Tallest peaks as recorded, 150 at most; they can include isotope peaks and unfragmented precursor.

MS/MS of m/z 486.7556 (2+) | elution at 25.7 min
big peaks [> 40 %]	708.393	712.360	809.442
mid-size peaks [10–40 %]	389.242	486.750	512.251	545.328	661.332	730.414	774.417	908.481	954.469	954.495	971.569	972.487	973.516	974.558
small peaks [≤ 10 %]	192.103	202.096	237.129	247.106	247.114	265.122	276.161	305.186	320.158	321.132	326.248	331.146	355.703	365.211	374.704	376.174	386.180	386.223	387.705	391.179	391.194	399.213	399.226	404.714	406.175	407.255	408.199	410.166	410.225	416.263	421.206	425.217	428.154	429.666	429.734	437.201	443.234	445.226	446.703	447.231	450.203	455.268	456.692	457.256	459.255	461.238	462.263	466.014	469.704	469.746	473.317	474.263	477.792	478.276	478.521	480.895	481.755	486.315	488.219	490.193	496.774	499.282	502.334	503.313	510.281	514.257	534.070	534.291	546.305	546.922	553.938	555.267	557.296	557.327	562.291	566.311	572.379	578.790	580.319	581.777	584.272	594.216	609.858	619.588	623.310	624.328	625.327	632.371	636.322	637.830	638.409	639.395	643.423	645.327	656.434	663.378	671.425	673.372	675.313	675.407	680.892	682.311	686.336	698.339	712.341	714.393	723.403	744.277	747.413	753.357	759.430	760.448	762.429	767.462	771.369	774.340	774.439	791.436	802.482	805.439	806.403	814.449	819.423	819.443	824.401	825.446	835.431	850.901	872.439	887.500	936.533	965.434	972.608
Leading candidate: YTYGVLEK (confidence 95%)
Formula: C46H69N9O14
Matched intensity: 31%
Bond coverage: 5 of 7
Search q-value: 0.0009
Measured neutral mass: 971.497 Da
Order not fixed by the main ion series: G4-V5, E7-K8
Identified fragments:
276.161 y2 +EK
389.242 y3 +L
545.328 y5 +GV
708.393 y6 +Y
809.442 y7 +T
265.122 b2 +YT
584.272 b5 +YGV
791.436 y7-H2O
247.106 b2-H2O
410.166 b3-H2O
320.158 int YGV
399.226 int GVLE
421.206 int TYGV

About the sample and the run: The peptides result from digestion with trypsin. Instrument: timsTOF Pro.